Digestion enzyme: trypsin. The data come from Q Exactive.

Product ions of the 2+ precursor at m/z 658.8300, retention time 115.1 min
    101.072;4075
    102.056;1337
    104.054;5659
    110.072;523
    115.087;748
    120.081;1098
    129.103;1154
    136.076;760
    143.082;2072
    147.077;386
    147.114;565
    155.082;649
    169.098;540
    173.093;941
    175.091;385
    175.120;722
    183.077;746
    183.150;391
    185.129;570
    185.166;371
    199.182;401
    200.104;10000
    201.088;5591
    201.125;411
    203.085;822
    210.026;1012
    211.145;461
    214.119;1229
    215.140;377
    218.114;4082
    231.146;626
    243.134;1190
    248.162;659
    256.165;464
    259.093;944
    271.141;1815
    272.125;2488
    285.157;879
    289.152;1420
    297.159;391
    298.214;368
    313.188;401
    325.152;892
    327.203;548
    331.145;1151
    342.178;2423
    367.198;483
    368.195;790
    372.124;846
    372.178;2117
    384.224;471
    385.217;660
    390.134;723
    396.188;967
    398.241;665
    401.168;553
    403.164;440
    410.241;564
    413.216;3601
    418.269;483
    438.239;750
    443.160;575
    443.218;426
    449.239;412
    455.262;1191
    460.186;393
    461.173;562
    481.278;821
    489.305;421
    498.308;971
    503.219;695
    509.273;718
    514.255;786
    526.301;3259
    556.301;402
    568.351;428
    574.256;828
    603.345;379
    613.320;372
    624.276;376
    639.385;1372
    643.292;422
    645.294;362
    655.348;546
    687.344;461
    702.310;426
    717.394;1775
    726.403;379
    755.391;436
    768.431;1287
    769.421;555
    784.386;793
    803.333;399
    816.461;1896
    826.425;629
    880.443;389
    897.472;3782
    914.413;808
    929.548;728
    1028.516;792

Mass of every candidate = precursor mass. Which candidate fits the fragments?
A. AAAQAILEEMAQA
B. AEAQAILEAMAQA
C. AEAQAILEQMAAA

A, which is AAAQAILEEMAQA.

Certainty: high
Fragment assignments:
y2	218.114
y3	289.152
b2	143.082
b3	214.119
b4	342.178
b5	413.216
b6	526.301
b7	639.385
b8	768.431
b9	897.472
b10	1028.516
y2-H2O	200.104
y2-NH3	201.088
y3-H2O	271.141
y3-NH3	272.125
y4-NH3	403.164
b4-NH3	325.152
b5-NH3	396.188
b6-NH3	509.273
b9-NH3	880.443
a2	115.087
a6	498.308
internal AIL	298.214
internal QAI	313.188
internal MAQ	331.145
internal EEM-H2O	372.124
internal LEE	372.178
internal AQAI	384.224
internal EEM	390.134
internal EMAQ	460.186
internal EEMA	461.173
internal LEEM	503.219
immonium Q	101.072
immonium E	102.056
immonium M	104.054